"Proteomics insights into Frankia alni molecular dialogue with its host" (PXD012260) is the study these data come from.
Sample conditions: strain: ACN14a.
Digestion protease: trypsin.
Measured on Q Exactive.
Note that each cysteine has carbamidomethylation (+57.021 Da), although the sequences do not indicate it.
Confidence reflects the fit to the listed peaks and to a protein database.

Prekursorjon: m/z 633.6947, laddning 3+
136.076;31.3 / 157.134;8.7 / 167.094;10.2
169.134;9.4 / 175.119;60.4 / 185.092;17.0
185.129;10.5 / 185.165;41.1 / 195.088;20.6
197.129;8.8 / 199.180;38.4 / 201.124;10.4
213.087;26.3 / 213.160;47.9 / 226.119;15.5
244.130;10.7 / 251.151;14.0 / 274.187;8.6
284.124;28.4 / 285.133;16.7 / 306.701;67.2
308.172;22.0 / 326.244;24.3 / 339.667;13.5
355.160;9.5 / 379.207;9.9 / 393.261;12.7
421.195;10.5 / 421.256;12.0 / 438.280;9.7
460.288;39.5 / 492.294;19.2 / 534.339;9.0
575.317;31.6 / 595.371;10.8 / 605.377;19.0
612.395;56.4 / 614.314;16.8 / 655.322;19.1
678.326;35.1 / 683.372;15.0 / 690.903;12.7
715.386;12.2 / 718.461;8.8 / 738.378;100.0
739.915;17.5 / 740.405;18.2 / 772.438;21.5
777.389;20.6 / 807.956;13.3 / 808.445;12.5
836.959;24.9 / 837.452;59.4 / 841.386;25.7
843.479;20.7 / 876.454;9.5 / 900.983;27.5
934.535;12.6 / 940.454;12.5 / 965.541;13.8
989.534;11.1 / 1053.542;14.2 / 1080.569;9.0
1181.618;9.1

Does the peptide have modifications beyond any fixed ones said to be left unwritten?
Nope.

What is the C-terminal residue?
R = arginine.

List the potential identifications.
LLGHLALTDKVYDATIR (near certain)

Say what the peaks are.
738.378 -> y_6; 175.119 -> y_1; 837.452 -> y_7; 460.288 -> y_4; 199.180 -> a_2; 575.317 -> y_5; 136.076 -> immonium Y; 836.959 -> y_15++; 308.172 -> LGH internal; 605.377 -> b_6; 739.915 -> y_13++; 683.372 -> y_12++; 965.541 -> y_8; 393.261 -> a_4; 934.535 -> b_9; 808.445 -> y_14++; 421.256 -> b_4; 379.207 -> GHLA internal; 1181.618 -> y_10; 534.339 -> b_5; 1080.569 -> y_9; 718.461 -> b_7
Likely co-fragmented peptide: LVLVYPM(ox)TTGR [z=2] - 213.160 -> b_2; 326.244 -> b_3; 678.326 -> y_6; 841.386 -> y_7; 940.454 -> y_8; 1053.542 -> y_9